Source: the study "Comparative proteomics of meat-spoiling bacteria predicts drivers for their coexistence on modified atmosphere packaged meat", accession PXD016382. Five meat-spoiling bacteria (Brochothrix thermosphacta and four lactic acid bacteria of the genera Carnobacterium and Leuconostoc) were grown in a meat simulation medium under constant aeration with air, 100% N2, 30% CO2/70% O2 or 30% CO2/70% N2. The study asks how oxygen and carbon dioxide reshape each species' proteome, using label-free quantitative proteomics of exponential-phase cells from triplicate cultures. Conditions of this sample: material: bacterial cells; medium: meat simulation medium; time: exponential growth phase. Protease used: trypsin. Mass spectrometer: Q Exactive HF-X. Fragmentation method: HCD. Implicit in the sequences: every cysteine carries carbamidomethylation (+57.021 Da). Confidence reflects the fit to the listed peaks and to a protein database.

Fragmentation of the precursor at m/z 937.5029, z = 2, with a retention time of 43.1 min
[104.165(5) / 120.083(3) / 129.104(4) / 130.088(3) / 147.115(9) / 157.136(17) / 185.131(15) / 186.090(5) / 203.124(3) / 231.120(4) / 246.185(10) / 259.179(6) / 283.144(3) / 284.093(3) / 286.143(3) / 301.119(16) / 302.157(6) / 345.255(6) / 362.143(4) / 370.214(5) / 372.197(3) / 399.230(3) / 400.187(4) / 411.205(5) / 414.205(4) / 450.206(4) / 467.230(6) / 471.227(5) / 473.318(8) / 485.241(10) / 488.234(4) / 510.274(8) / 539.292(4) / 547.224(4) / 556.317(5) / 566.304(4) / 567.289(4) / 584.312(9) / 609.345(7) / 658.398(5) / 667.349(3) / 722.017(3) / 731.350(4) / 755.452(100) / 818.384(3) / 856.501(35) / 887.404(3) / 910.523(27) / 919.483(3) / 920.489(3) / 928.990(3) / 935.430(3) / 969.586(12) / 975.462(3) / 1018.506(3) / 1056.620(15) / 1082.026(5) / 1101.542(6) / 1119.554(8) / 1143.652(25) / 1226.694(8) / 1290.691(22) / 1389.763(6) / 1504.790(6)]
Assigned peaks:
147.12: y1
246.19: y2
345.26: y3
473.32: y4
658.40: y6
755.45: y7
856.50: y8
969.59: y9
1056.62: y10
1143.65: y11
1290.69: y12
1389.76: y13
1504.79: y14
185.13: b2
370.21: b4
485.24: b5
584.31: b6
731.35: b7
818.38: b8
1018.51: b10
1119.55: b11
129.10: y1-H2O
130.09: y1-NH3
1226.69: y12-CH4SO
467.23: b5-H2O
566.30: b6-H2O
567.29: b6-NH3
667.35: b7-CH4SO
887.40: b9-H2O
1101.54: b11-H2O
157.14: a2
556.32: a6
928.99: precursor-NH3++
186.09: int GQ
283.14: int PGQ
301.12: int GQD
362.14: int DVM[Oxidation]
399.23: int SLTP
400.19: int GQDV
411.21: int PGQQ
414.21: int IGQD
510.27: int PGQQV
609.35: int PGQQVV
Peptide matches:
- AIGQDVM[Oxidation]SSLTPGQQVVK - very strong, 99%
Explained intensity: 81%; Bond coverage: 14 of 17; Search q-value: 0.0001; Source protein: Signal recognition particle protein (ffh, A0A1D2K7G6); Position in protein: 60-77; Protein's organism: Brochothrix thermosphacta; Observed mass: 1872.991 Da